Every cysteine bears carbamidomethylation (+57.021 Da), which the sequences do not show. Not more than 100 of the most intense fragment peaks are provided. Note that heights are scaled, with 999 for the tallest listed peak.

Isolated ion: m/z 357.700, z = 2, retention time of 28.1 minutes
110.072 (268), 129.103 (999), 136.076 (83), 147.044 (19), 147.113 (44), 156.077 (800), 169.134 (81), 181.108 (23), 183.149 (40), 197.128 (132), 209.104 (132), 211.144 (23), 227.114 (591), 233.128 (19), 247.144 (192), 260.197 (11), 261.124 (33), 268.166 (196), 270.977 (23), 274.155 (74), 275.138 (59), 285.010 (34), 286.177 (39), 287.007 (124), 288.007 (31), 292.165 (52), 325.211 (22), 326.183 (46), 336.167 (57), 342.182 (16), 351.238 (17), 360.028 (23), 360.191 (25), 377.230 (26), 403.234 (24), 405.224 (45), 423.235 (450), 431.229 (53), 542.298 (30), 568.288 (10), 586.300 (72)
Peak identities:
- y1, 156.077
- y2, 227.114
- y3, 326.183
- y4, 423.235
- y5, 586.300
- b2, 292.165
- y2-H2O, 209.104
- y4-H2O, 405.224
- b2-H2O, 274.155
- b2-NH3, 275.138
- b5-NH3, 542.298
- int PV-CO, 169.134
- int PV, 197.128
- int YP-CO, 233.128
- int YP, 261.124
- int PVA, 268.166
- int YPV, 360.191
- int YPVA, 431.229
- immonium H, 110.072
- immonium Y, 136.076
Plausible peptides:
1) KYPVAH	almost certain, 99%
Mods: none
Backbone bonds with an ion: 5 of 5
From protein: Plasma protease C1 inhibitor (SERPING1, P05155)
Position in protein: 329-334
Observed mass: 713.385 Da
Stretches of unproven order: none

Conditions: Sample origin: Homo sapiens. Tandem mass spectra were obtained by HCD.